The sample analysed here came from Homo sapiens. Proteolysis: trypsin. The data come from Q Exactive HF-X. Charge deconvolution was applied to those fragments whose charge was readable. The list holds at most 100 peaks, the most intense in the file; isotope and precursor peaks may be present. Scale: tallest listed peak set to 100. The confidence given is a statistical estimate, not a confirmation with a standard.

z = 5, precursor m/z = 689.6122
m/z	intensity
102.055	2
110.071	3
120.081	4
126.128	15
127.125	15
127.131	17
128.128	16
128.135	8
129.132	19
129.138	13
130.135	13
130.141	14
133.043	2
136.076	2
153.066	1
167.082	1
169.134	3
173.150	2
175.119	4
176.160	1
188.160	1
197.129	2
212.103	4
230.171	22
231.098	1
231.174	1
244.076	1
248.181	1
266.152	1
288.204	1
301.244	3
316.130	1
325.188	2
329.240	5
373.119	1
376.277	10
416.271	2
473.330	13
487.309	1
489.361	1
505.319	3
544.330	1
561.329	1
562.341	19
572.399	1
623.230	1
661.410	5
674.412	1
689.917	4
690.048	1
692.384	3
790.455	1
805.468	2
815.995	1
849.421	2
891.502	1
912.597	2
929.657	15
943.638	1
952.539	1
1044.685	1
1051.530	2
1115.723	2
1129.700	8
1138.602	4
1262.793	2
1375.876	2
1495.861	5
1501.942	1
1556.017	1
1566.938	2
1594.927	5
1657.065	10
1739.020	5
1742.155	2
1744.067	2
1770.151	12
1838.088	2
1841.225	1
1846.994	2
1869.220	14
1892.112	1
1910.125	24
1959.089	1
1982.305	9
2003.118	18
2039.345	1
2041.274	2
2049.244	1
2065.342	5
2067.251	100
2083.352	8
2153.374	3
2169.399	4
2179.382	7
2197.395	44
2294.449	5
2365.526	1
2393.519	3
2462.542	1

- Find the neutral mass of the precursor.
  3443.025 Da, found by subtracting 1.00728 from the m/z and multiplying the difference by 5.

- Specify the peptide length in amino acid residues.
  Peptide length = 24 residues.

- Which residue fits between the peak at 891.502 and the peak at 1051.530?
  The peaks are 160.028 apart, matching cysteine (C) with carbamidomethylation with residue mass 160.031.

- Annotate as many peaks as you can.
  376.28 -> y1+; 505.32 -> y2+; 562.34 -> y3+; 661.41 -> y4+; 790.46 -> y5+; 891.50 -> y6+; 1051.53 -> y7+; 329.24 -> b1+; 416.27 -> b2+; 487.31 -> b3+; 943.64 -> b5+; 1129.70 -> b7+; 1657.07 -> b10+; 1770.15 -> b11+; 1869.22 -> b12+; 1982.31 -> b13+; 2083.35 -> b14+; 2197.40 -> b15+; 2294.45 -> b16+; 2393.52 -> b17+; 544.33 -> y3-H2O+; 2065.34 -> b14-H2O+; 2179.38 -> b15-H2O+; 301.24 -> a1+; 1742.16 -> a11+; 1841.23 -> a12+; 2169.40 -> a15+; 2365.53 -> a17+; 102.06 -> imm. E; 133.04 -> imm. C(cam); 230.17 -> intact tag; 126.13 -> reporter ion; 127.13 -> reporter ion; 127.13 -> reporter ion; 128.13 -> reporter ion; 128.14 -> reporter ion; 129.13 -> reporter ion; 129.14 -> reporter ion; 130.14 -> reporter ion; 130.14 -> reporter ion; 231.17 -> intact tag isotope

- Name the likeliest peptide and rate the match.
  - [TMT6plex]-VSAVK[TMT6plex]ADLGK[TMT6plex]IVLTNPVC[Carbamidomethyl]TEVGEK[TMT6plex] (99%)

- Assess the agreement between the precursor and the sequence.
  The expected m/z is 689.6122, making the error 0.0 ppm.

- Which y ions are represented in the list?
  y1, y2, y3, y4, y5, y6 and y7.

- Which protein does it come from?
  Eukaryotic translation initiation factor 2 subunit 3B (EIF2S3B, Q2VIR3), residues 417 to 440 (other genes whose proteins hold it: 1).